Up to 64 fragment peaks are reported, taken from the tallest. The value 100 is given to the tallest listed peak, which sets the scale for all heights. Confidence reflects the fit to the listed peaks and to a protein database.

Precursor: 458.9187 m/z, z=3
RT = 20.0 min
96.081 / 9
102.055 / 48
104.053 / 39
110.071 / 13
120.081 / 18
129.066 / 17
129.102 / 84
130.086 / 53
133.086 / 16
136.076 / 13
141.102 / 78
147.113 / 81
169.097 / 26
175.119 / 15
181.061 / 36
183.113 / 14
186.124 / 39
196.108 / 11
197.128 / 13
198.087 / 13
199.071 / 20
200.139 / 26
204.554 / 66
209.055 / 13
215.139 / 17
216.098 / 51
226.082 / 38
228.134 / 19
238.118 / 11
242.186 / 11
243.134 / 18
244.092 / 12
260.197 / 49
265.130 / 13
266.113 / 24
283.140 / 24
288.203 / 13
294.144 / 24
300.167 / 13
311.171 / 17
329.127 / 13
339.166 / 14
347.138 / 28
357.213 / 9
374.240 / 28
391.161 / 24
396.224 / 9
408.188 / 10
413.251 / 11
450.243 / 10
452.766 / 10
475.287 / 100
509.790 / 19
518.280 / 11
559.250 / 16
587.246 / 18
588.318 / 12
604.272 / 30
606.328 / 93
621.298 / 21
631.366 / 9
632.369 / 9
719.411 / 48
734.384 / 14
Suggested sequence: ENLNK[Carbamidomethyl]LMTNLK, more likely than not, 75%
Identified fragments:
* 102.055 = a1+
* 104.053 = immonium M
* 129.102 = y1-H2O+
* 130.086 = y1-NH3+
* 147.113 = y1+
* 200.139 = int(NL-CO)
* 216.098 = a2+
* 226.082 = b2-H2O+
* 228.134 = int(NL)
* 242.186 = y2-H2O+
* 244.092 = b2+
* 260.197 = y2+
* 300.167 = int(NK[Carbamidomethyl])
* 329.127 = int(MTN-H2O)
* 339.166 = b3-H2O+
* 347.138 = int(MTN)
* 357.213 = y3-NH3+
* 374.240 = y3+
* 413.251 = int(LNK[Carbamidomethyl])
* 452.766 = y7++
* 475.287 = y4+
* 509.790 = y8++
* 588.318 = y5-H2O+
* 606.328 = y5+
* 719.411 = y6+

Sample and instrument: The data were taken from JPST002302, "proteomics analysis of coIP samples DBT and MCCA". Species of origin: Mus musculus. Conditions of this sample: genotype: wild type; treatment: IgG control pull-down. The enzyme used for digestion was trypsin. These are HCD spectra acquired on Q Exactive.